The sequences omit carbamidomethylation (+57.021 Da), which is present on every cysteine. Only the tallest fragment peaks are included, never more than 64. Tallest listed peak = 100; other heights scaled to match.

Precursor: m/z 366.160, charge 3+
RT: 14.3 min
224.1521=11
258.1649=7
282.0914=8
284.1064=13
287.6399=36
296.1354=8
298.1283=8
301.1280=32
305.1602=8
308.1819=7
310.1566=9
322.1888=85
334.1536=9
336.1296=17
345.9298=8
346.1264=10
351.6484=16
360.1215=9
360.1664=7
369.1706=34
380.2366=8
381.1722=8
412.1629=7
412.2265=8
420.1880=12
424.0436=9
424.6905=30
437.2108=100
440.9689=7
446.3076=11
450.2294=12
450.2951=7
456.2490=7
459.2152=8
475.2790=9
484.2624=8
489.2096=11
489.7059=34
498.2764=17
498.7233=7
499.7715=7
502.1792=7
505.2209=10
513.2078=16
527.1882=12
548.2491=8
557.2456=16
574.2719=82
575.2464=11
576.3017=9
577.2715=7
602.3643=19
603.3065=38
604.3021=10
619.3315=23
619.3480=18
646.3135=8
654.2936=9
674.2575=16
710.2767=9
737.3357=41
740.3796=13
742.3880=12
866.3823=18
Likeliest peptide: TEEYHDFR [0.99]
PTMs: none
Calculated mass: 1095.4621 Da
Backbone bonds with an ion: 5 of 7
Order not fixed by the main ion series: T1-E2, F7-R8
Explained peaks:
mz,ion
437.2108,y3
322.1888,y2
574.2719,y4
737.3357,y5
287.6399,y4++
489.7059,y7-NH3++
369.1706,y5++
301.1280,int YH
424.6905,y6-H2O++
866.3823,y6
557.2456,y4-NH3
420.1880,y3-NH3
489.2096,y7-H2O++
305.1602,y2-NH3
360.1664,y5-H2O++

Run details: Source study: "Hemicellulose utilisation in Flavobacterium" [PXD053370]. The sample analysed here came from Flavobacterium sp. F52. Sample details: strain: DSM2064 (UW101); material: whole cells; medium: minimal A medium with xyloglucan. The protease here was trypsin. Data were collected on Orbitrap Fusion.